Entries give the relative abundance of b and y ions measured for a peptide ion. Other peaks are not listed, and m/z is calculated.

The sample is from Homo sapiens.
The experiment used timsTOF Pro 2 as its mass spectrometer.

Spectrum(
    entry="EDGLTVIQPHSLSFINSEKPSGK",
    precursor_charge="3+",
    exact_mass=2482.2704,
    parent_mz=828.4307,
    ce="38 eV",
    x=[302.0983,388.2191,415.1823,516.2300,516.3140,615.2985,645.3566,689.3541,697.3698,728.3825,814.4255,846.4316,856.4411,876.4518,878.4548,934.9969,959.5156,984.4891,984.5311,1035.0549,1091.5969,1177.6212,1193.6161],
    RelativeIntensity=[156,358,315,243,336,264,317,360,235,367,679,382,320,435,245,324,199,317,348,999,353,339,79],
    ion=["b3","y4","b4","b5","y5","b6","y6","b13++","y13++","b7","y15++","y8","b8","b16++","y16++","y17++","y9","b18++","y18++","y19++","y20++","y22++","y11"]
)

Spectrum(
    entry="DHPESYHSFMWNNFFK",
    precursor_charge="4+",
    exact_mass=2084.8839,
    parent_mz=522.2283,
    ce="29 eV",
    x=[253.0931,433.6750,477.1910,479.1885,550.7252,669.3355,855.4148,866.3428],
    RelativeIntensity=[600,999,532,756,907,568,380,467],
    ion=["b2","b7++","b8++","b4","b9++","y5","y6","b7"]
)

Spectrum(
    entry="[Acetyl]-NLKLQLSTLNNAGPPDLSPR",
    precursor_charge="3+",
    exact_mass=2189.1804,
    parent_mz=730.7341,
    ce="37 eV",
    x=[398.2398,455.2431,569.2860,584.3402,639.3824,641.3617,776.4099,802.4437,838.4418,859.9572,909.4789,916.4993,940.5462,1281.7162],
    RelativeIntensity=[514,587,363,315,292,325,460,389,104,447,999,165,208,305],
    ion=["b3","y9++","y11++","b10++","b5","b11++","y15++","b15++","y8","b16++","y9","b17++","b8","b11"]
)